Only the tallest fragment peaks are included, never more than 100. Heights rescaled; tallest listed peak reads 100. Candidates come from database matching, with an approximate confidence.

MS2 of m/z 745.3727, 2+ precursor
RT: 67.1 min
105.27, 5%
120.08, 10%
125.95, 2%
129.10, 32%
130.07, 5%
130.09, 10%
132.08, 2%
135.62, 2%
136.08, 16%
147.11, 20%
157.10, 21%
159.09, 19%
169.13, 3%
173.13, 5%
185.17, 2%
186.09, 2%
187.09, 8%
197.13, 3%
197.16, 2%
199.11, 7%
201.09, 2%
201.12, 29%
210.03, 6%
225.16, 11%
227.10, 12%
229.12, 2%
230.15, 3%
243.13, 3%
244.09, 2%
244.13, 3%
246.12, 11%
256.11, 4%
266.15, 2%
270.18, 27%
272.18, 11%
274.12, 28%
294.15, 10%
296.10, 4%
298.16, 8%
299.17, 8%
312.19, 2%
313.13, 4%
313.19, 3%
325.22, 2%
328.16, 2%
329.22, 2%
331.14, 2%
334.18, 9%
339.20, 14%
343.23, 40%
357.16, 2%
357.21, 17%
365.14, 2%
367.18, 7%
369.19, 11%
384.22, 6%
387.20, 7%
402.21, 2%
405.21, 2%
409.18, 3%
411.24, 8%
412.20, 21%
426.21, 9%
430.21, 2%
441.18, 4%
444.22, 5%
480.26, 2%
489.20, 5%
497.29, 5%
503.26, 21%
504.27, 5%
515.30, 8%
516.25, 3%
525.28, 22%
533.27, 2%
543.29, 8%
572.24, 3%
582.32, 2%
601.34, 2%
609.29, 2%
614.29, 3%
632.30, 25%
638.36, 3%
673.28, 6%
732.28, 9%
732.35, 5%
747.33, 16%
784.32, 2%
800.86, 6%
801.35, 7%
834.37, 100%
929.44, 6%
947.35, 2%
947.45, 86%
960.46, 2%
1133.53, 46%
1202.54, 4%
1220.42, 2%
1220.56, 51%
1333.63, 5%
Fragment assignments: y1 at 147.11, y3 at 343.23, y4 at 503.26, y5 at 632.30, y6 at 747.33, y7 at 834.37, y8 at 947.45, y9 at 1133.53, y10 at 1220.56, y11 at 1333.63, b2 at 157.10, b3 at 270.18, b4 at 357.21, b5 at 543.29, y1-NH3 at 130.09, y3-H2O at 325.22, y5-H2O at 614.29, y7-NH3++ at 409.18, y8-H2O at 929.44, y10-H2O at 1202.54, b4-H2O at 339.20, b5-H2O at 525.28, b6-H2O at 638.36, a2 at 129.10, a4 at 329.22, a5 at 515.30, int. PV-CO at 169.13, int. IS-CO at 173.13, int. PV at 197.13, int. IS at 201.12, int. SW-CO at 246.12, int. SW-H2O at 256.11, int. SW at 274.12, int. C[Carbamidomethyl]PV at 357.16, int. ISW-H2O at 369.19, int. ISW at 387.20, Imm-W at 159.09
Top candidate: GVISWISDEC[Carbamidomethyl]PVK (99%)
Calculated mass: 1488.7283 Da
Mass error: +1.7 ppm
Matched intensity: 70%
Cleavages seen: 10 of 12
Organism: Porites lobata
Measured neutral mass: 1488.731 Da
Residues whose order the peaks leave open: G1-V2, P11-V12

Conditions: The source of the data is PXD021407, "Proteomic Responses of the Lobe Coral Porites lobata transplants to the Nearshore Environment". In terms of species, the sample is from Porites lobata. The sample: material: coral fragment; extract: host S9 post-mitochondrial protein fraction, tryptic digest. Cleaved with trypsin. The instrument was Q Exactive, and the fragmentation method was HCD.